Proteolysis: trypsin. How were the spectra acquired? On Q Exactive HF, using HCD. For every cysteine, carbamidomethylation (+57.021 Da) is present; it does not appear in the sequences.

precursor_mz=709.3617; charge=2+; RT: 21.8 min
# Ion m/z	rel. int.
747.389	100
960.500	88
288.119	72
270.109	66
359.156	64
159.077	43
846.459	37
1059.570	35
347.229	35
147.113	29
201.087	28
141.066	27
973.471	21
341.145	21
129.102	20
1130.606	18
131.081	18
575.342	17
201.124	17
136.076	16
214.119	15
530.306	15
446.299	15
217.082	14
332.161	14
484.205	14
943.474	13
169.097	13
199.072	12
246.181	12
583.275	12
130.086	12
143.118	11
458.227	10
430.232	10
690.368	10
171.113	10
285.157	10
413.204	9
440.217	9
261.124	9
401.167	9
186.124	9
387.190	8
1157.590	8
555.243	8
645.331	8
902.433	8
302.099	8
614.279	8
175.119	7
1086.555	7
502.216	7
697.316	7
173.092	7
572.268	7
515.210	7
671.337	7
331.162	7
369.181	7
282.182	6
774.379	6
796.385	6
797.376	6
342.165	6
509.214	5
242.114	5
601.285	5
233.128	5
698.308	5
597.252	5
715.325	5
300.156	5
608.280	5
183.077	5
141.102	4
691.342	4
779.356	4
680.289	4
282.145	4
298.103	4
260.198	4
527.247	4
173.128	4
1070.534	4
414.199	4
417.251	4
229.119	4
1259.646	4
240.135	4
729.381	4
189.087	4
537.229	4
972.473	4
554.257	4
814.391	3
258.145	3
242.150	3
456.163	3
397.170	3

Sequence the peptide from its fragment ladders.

From precursor m/z 709.3617 and charge 2+, the neutral mass comes to 1416.709 Da.

y-ion ladder, read starting at the C-terminus, from H2O plus a proton (19.018):
y1 147.113: +128.095 = K
y2 246.181: +99.068 = V
y3 347.229: +101.048 = T
y4 446.299: +99.070 = V
y5 575.342: +129.043 = E
y6 690.368: +115.026 = D
y7 747.389: +57.021 = G
y8 846.459: +99.070 = V
y9 960.500: +114.041 = N
y10 1059.570: +99.070 = V
y11 1130.606: +71.036 = A
y12 1259.646: +129.040 = E
Delta (MH+ - last y): 158.07 = a gap that fits A + S, or G + T (order open)

b ladder as read from the N-terminus, with a proton (1.007) as the base:
b2 159.077: +158.070 = a gap that fits A + S, or G + T (order open)
b3 288.119: +129.042 = E
b4 359.156: +71.037 = A
b5 458.227: +99.071 = V
b6 572.268: +114.041 = N
b7 671.337: +99.069 = V

Result: <gap 158.070>EAVNVGDEVTVK, incomplete where a mass is shown.

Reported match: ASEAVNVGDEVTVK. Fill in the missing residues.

AS weighs 158.069, for the gap of 158.070.
Total: 1416.710 Da calculated, 1416.709 Da from the precursor.

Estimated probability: 0.99
Assigned peaks: 129.102 [y1-H2O], 130.086 [y1-NH3], 131.081 [a2], 141.066 [b2-H2O], 143.118 [AV-CO internal], 147.113 [y1], 159.077 [b2], 171.113 [AV internal], 173.092 [EA-CO internal], 173.128 [VT-CO internal], 183.077 [EA-H2O internal], 186.124 [VN-CO internal], 189.087 [SE-CO internal], 199.072 [SE-H2O internal], 201.087 [EA internal], 201.124 [VT internal], 214.119 [VN internal], 217.082 [SE internal], 229.119 [EV internal], 246.181 [y2], 270.109 [b3-H2O], 282.145 [EAV-H2O internal], 285.157 [AVN internal], 288.119 [b3], 300.156 [EAV internal], 302.099 [GDE internal], 331.162 [a4], 341.145 [b4-H2O], 347.229 [y3], 359.156 [b4], 387.190 [SEAV internal], 401.167 [VGDE internal], 414.199 [EAVN internal], 430.232 [a5], 440.217 [b5-H2O], 446.299 [y4], 458.227 [b5], 554.257 [b6-H2O], 555.243 [b6-NH3], 572.268 [b6], 575.342 [y5], 671.337 [b7], 690.368 [y6], 729.381 [y7-H2O], 747.389 [y7], 846.459 [y8], 943.474 [y9-NH3], 960.500 [y9], 1059.570 [y10], 1130.606 [y11], 1259.646 [y12]